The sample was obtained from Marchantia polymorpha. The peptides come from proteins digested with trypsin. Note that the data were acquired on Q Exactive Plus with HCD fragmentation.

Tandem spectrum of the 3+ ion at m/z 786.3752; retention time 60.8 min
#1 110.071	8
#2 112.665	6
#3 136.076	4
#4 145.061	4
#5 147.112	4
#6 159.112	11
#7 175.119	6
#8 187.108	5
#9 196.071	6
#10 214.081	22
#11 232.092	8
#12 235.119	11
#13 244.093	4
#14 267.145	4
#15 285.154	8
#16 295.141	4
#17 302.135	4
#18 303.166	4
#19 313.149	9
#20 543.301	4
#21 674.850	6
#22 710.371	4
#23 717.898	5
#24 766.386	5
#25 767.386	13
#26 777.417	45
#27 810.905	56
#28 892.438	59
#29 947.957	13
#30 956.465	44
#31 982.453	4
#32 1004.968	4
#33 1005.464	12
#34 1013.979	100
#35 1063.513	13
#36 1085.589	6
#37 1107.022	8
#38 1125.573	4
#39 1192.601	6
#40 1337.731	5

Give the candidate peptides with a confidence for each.
GSSVDQYSNARPISENNYLSR
Confidence in the match: 99%

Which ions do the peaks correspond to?
136.076: imm. Y | 145.061: b2 | 159.112: internal-SV-CO | 175.119: y1 | 187.108: internal-SV | 214.081: b3-H2O | 232.092: b3 | 244.093: internal-DQ | 302.135: internal-SVD | 313.149: b4-H2O | 674.850: y11++ | 710.371: y12++ | 766.386: y6 | 767.386: y13++ | 810.905: y14++ | 892.438: y15++ | 947.957: y16-NH3++ | 956.465: y16++ | 982.453: y8 | 1004.968: y17-H2O++ | 1005.464: y17-NH3++ | 1013.979: y17++ | 1063.513: y18++ | 1107.022: y19++ | 1192.601: y10